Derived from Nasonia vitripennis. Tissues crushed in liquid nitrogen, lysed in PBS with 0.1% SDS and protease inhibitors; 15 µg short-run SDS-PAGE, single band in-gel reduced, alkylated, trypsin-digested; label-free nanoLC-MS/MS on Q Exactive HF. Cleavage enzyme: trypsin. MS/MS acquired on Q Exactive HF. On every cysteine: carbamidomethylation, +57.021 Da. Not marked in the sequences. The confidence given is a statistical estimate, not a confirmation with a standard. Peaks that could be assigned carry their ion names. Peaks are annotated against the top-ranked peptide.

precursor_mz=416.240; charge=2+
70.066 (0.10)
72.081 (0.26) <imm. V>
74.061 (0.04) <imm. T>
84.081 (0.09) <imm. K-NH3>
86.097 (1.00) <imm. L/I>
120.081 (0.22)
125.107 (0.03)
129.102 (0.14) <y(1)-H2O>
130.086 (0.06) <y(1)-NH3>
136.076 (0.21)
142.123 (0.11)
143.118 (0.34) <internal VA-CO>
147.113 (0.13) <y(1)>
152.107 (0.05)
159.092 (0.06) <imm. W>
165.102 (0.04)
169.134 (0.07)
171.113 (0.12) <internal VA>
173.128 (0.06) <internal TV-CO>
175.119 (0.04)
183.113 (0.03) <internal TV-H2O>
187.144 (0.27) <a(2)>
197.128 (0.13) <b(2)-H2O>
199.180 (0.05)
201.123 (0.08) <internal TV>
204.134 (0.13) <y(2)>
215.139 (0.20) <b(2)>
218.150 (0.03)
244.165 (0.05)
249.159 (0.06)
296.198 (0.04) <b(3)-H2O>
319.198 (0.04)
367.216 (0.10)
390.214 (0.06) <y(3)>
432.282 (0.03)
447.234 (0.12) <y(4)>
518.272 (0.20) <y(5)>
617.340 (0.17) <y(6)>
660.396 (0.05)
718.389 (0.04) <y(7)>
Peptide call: LTVAGWGK
Certainty: 99%
Modified residues: none; Monoisotopic mass: 830.4650 Da; Share of listed intensity explained: 75%; Backbone bonds with an ion: 7 of 7; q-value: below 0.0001; Species: Nasonia vitripennis; Neutral mass: 830.465 Da; Order not fixed by the main ion series: none